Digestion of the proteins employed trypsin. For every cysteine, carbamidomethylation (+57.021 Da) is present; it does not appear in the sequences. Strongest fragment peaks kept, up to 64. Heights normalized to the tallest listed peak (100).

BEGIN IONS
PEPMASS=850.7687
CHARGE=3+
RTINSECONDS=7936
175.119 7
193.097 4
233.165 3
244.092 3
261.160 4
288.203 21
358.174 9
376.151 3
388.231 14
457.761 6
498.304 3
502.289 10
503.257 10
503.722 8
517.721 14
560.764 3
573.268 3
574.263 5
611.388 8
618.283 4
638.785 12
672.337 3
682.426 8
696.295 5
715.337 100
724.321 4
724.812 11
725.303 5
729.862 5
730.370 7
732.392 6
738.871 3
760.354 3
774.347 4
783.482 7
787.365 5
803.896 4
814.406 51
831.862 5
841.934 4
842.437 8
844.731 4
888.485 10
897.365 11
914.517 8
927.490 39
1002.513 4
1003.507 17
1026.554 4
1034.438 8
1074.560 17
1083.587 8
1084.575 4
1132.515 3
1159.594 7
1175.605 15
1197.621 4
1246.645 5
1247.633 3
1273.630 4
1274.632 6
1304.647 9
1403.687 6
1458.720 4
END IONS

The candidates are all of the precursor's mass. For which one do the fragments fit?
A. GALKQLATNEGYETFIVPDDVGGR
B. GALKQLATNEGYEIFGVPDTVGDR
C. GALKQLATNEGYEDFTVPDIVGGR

The answer is A, GALKQLATNEGYETFIVPDDVGGR. b and y ions matched: 18 for A, 11 for B and 11 for C.

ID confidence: firm, 99%
Fragment matches: {"175.119": "y1", "233.165": "internal-FI-CO", "244.092": "internal-NE", "261.160": "internal-FI", "358.174": "y7++", "388.231": "y4", "498.304": "b5", "503.257": "y5", "611.388": "b6", "618.283": "y6", "682.426": "b7", "715.337": "y7", "729.862": "b14-H2O++", "730.370": "b14-H2O++ iso1", "738.871": "b14++", "803.896": "b15-NH3++", "814.406": "y8", "927.490": "y9", "1026.554": "b10", "1074.560": "y10", "1083.587": "b11", "1175.605": "y11", "1246.645": "b12", "1304.647": "y12", "1458.720": "b14-H2O"}